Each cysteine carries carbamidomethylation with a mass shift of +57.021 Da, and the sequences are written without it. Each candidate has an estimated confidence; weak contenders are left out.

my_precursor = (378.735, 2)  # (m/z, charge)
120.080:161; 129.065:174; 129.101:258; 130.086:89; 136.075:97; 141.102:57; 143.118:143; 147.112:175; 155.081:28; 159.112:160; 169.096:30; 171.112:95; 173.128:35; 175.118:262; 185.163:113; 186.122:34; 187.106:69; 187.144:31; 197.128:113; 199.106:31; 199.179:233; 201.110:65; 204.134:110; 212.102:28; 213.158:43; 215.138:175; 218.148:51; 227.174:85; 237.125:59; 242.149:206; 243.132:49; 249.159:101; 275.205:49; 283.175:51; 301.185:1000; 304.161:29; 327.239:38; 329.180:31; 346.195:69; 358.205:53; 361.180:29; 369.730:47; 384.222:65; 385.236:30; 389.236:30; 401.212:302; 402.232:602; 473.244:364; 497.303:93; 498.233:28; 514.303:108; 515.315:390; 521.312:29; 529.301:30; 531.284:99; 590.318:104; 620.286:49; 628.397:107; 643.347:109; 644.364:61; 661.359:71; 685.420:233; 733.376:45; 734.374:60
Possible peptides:
1. AGLITPGK - very high, 99%
Elemental formula: C34H61N9O10
Calculated monoisotopic mass: 755.4541 Da
Bond coverage: 7 of 7
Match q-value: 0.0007
From protein: Bifunctional L-3-cyanoalanine synthase/cysteine synthase (cysl-2, O45679)
Organism: Caenorhabditis elegans
Measured neutral mass: 755.455 Da
Order taken from the database: none
Peaks accounted for: 301.185 y3 | 402.232 y4 | 515.315 y5 | 129.101 y1-H2O | 685.420 y7 | 199.179 internal LI-CO | 242.149 b3 | 215.138 internal IT | 147.112 y1 | 129.065 b2 | 143.118 internal GL-CO | 197.128 internal IT-H2O | 204.134 y2 | 628.397 y6 | 249.159 y5-H2O++ | 171.112 internal GL | 497.303 y5-H2O | 130.086 y1-NH3 | 227.174 internal LI | 187.106 y2-NH3 | 384.222 y4-H2O | 283.175 y3-H2O | 369.730 parent-H2O++ | 186.122 y2-H2O | 199.106 internal TP | 187.144 internal IT-CO | 155.081 internal PG

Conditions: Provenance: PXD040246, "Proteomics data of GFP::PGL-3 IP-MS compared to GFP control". Biological source: Caenorhabditis elegans. Sample conditions: material: embryos; treatment: heat stress (26 °C); extract: GFP-Trap immunoprecipitation. Digestion enzyme: trypsin. The mass spectrometer used was Orbitrap Exploris 480, with HCD as the fragmentation method.